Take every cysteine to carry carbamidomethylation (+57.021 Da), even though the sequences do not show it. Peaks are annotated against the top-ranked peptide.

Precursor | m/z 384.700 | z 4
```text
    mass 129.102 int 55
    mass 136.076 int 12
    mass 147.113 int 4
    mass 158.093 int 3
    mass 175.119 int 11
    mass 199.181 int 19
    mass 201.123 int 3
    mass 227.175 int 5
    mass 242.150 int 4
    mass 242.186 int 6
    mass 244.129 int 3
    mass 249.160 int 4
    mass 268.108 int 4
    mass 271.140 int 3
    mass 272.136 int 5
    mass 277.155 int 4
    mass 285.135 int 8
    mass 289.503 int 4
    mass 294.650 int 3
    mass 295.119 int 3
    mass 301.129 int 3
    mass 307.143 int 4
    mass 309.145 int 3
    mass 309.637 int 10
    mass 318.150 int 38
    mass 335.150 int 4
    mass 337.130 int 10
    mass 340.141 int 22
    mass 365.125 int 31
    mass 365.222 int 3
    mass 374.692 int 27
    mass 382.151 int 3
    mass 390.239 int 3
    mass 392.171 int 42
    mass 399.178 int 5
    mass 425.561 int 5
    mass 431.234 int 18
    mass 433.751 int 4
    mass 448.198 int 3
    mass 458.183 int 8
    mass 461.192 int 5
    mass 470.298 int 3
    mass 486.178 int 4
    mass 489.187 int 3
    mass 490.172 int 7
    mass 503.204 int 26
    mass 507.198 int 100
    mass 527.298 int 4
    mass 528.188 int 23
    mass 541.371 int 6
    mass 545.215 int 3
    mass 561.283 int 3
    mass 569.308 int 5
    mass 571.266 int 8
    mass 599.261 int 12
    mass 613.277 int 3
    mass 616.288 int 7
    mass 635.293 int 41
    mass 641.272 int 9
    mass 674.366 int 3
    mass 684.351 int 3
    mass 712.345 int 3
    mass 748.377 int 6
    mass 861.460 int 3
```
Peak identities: y1+ +R 175.119, y2+ +C 335.150, y3+ +G 392.171, y4+ +D 507.198, y5+ +K 635.293, y5++ 318.150, y6+ +I 748.377, y6++ 374.692, y7+ +L 861.460, y7++ 431.234, y9++ +YL 569.308, y10+++ +H 425.561, b3+ +NFH 399.178, y1-NH3+ 158.093, y4-H2O+ 489.187, y4-NH3+ 490.172, y5-H2O++ 309.145, y5-NH3++ 309.637, b3-NH3+ 382.151, b4-NH3+ 545.215, int LL-CO 199.181, int LL 227.175, int IK 242.186, int KD 244.129, int YL-CO 249.160, int YL 277.155, int FH 285.135, int HY 301.129, int YLL 390.239, int FHY 448.198, int LIKD 470.298, int HYLL 527.298, int FHYL 561.283, Imm-Y 136.076
First choice: NFHYLLIKDGCR
ID confidence: 99%
Molecular formula: C69H106N20O18S
Calculated monoisotopic mass: 1534.7715 Da
Intensity explained: 60%
Bond coverage: 9 of 11
Order taken from the database: N1-F2, Y4-L5

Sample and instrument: Origin (species): Homo sapiens. The protease used was trypsin. Which instrument and fragmentation? Orbitrap Fusion Lumos and HCD.